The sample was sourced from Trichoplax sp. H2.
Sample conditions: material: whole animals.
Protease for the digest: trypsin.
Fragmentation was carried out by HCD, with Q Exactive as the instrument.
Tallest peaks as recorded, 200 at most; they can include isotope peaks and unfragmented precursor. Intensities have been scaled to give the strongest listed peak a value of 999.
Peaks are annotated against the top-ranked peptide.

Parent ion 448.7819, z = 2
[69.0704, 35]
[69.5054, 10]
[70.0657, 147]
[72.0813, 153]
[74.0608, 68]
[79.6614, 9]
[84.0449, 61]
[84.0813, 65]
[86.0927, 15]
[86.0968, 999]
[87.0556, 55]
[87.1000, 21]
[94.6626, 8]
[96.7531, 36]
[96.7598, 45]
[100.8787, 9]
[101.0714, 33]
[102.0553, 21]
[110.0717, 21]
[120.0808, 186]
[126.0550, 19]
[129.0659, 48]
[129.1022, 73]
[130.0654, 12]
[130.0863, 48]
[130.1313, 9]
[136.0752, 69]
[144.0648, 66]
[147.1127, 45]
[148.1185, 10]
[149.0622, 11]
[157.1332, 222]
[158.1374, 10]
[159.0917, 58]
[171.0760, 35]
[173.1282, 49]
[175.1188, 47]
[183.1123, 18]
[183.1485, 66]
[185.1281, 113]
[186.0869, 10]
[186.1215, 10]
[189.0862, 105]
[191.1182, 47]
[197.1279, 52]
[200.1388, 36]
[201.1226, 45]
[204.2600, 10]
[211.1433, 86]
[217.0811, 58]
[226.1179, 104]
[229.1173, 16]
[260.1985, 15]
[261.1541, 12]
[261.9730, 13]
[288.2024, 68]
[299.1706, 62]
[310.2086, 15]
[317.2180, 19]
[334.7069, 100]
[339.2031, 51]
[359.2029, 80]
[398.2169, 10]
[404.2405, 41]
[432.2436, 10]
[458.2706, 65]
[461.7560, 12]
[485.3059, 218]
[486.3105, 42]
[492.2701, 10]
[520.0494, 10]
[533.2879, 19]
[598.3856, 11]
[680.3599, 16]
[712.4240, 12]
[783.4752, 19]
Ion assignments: immonium P at 70.0657 | immonium Q-NH3 at 84.0449 | immonium K-NH3 at 84.0813 | immonium L/I at 86.0968 | immonium N at 87.0556 | immonium L/I isotope at 87.1000 | immonium Q at 101.0714 | y1-H2O+ at 129.1022 | y1-NH3+ at 130.0863 | y1+ at 147.1127 | a2+ at 157.1332 | a2+ isotope at 158.1374 | int(IP-CO) at 183.1485 | b2+ at 185.1281 | int(AN) at 186.0869 | int(IP) at 211.1433 | int(PQ) at 226.1179 | y2+ at 260.1985 | b3+ at 299.1706 | int(IPQ) at 339.2031 | y4+ at 485.3059 | y4+ isotope at 486.3105 | y5+ at 598.3856 | y6+ at 712.4240 | y7+ at 783.4752
Best candidate: IANIPQIK, probability 99%
Mods: none
Chemical formula: C41H73N11O11
Precursor mass error: +0.2 ppm
Explained intensity: 57%
Backbone bonds with an ion: 6 of 7
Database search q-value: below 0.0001
Measured neutral mass: 895.549 Da